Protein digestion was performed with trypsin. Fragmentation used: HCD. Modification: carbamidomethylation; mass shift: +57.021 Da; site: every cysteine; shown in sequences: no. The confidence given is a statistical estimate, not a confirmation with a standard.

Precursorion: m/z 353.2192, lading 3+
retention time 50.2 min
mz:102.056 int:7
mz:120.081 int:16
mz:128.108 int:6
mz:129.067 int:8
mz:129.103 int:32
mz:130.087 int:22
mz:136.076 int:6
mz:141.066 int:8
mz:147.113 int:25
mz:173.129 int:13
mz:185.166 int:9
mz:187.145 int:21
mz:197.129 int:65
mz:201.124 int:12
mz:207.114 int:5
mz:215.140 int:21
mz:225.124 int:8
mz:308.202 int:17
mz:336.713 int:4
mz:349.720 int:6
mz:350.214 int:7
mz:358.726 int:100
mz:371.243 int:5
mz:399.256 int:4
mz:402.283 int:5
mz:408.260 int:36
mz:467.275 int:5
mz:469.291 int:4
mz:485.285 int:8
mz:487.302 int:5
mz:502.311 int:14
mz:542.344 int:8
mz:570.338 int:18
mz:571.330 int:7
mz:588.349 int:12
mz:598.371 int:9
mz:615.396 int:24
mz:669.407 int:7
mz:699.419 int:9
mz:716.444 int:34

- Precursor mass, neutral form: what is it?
  (m/z − 1.00728) × 3 = 1056.636 Da.

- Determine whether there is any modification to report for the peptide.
  No modification to report.

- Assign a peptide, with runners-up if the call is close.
  ELVTLRAQK
P(correct): 99%

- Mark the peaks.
  147.113 y1, 502.311 y4, 615.396 y5, 308.202 y5^2+, 716.444 y6, 358.726 y6^2+, 408.260 y7^2+, 129.103 y1-H2O, 130.087 y1-NH3, 485.285 y4-NH3, 598.371 y5-NH3, 699.419 y6-NH3, 349.720 y6-H2O^2+, 350.214 y6-NH3^2+, 399.256 y7-H2O^2+, 225.124 b2-H2O, 102.056 a1, 215.140 a2, 173.129 internal-VT-CO, 201.124 internal-VT, 371.243 internal-TLR, 469.291 internal-LRAQ

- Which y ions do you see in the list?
  y1, y4, y5, y6 and y7.

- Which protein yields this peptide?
  Thimet oligopeptidase (THOP1, P52888), residues 258 to 266.

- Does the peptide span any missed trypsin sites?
  Total missed: 1 (after R6).

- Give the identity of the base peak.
  The peak at m/z 358.726 belongs to y6^2+, i.e. the last 6 residues (TLRAQK), charge 2+.